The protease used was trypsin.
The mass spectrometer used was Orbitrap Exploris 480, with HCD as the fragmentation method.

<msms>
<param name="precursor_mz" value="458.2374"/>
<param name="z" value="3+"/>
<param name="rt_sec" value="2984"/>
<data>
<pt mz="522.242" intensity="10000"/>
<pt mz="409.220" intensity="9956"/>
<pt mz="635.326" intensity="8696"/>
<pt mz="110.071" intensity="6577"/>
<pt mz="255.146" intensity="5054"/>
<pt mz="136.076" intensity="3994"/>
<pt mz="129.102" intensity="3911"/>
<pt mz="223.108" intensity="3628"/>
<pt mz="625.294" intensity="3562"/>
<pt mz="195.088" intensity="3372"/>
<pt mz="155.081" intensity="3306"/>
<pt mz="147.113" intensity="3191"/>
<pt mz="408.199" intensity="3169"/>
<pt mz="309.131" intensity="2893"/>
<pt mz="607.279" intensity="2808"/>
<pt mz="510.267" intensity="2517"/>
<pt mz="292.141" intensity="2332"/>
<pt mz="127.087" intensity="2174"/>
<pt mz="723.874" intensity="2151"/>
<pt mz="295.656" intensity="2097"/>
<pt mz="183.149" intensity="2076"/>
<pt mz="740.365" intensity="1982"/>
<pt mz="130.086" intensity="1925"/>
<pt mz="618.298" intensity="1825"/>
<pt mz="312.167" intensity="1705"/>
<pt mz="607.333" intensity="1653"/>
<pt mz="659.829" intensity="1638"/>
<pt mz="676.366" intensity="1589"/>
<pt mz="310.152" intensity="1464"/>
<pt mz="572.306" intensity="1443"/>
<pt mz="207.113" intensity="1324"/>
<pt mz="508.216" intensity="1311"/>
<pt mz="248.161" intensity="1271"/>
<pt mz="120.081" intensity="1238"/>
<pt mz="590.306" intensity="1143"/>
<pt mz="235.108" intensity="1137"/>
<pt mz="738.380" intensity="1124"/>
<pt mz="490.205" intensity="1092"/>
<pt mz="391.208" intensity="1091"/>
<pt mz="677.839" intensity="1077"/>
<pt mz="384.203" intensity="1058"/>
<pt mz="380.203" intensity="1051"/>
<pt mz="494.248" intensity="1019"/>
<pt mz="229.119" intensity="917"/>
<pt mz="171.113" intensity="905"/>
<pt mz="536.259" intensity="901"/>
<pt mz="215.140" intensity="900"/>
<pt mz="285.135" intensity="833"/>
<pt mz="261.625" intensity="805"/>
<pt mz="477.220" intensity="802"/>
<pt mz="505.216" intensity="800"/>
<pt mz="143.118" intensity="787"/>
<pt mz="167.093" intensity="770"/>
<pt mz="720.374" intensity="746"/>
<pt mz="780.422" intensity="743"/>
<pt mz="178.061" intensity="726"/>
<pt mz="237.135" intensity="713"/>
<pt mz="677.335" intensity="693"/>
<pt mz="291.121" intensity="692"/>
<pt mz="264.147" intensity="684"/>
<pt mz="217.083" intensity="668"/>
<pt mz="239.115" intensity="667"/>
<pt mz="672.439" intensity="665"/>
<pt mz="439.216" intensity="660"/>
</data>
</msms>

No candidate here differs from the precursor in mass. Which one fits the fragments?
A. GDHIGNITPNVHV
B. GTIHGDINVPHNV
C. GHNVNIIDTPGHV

Answer: C

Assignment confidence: 99%
Assignments:
  110.071 immonium H
  127.087 PG-CO internal
  155.081 PG internal
  167.093 a2
  195.088 b2
  217.083 DT internal
  229.119 ID internal
  237.135 y2-H2O
  255.146 y2
  261.625 b5 2+
  291.121 b3-H2O
  292.141 PGH internal
  309.131 b3
  312.167 y3
  380.203 a4
  391.208 y4-H2O
  408.199 b4
  409.220 y4
  494.248 a5
  505.216 b5-NH3
  510.267 y5
  522.242 b5
  607.279 y6-H2O
  607.333 a6
  618.298 b6-NH3
  625.294 y6
  635.326 b6
  720.374 y7-H2O
  738.380 y7